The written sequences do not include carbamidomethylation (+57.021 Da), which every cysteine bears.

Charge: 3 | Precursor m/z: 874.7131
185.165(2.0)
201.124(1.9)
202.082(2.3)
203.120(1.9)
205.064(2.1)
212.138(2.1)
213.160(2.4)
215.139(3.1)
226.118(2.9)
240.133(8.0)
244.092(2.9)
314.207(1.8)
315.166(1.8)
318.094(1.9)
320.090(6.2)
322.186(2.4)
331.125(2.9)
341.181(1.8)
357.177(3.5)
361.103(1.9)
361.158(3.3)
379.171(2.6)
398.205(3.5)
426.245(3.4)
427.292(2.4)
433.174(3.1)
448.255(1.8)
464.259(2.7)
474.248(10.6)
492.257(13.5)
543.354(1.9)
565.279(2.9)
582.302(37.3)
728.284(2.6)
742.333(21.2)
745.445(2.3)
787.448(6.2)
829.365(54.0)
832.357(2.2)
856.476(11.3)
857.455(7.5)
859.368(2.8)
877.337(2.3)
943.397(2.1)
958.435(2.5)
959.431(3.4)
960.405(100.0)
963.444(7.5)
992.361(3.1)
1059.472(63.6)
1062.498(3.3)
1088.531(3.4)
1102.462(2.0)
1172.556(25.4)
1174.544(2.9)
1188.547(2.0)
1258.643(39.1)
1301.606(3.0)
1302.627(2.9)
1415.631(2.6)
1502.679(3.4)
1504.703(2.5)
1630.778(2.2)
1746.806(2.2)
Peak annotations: y2 +FR at 322.186; y4 +PY at 582.302; y5 +C at 742.333; y6 +S at 829.365; y7 +M at 960.405; y8 +V at 1059.472; y9 +L at 1172.556; y10 +E at 1301.606; y11 +N at 1415.631; y12 +S at 1502.679; y13 +K at 1630.778; y16(2+) +GDD at 959.431; b4 at 315.166; b9 at 877.337; b10 +D at 992.361; y4-NH3 at 565.279; b3-H2O at 240.133; b5-CH4SO at 398.205; int. LV-CO at 185.165; int. SL at 201.124; int. SN at 202.082; int. GM(+15.99) at 205.064; int. LV at 213.160; int. DQ at 244.092; int. GM(+15.99)D at 320.090; int. SNE at 331.125; int. NEL at 357.177; int. LGM(+15.99)D at 433.174
Best hit: GSLGM(+15.99)DQGDDKSNELVMSCPYFR
Certainty: 99%
PTMs: oxidation on M5
Elemental formula: C108H168N30O40S3
Precursor error: -0.8 ppm
Matched intensity: 69%
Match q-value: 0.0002
Protein: Signal-induced proliferation-associated 1-like protein 1 (Sipa1l1, Q8C0T5)
Residues: 396-418
Protein's organism: Mus musculus
Observed mass: 2621.117 Da
Residues whose order the peaks leave open: G1-G4, M5-Q7, G8-D9, P20-Y21, F22-R23

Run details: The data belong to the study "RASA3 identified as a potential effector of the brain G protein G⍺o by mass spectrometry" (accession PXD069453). The sample was sourced from Mus musculus. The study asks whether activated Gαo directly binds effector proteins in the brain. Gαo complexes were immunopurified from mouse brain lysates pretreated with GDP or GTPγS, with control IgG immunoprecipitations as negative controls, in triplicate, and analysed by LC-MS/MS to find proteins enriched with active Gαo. Conditions of this sample: material: whole brain lysate immunoprecipitate; treatment: anti-Gαo IP, GTPγS; dose: 100 µM nucleotide; extract: gel plug in-gel tryptic digest. Protein cleavage by trypsin. Mass spectrometer: Q Exactive Plus. Fragmentation method: HCD.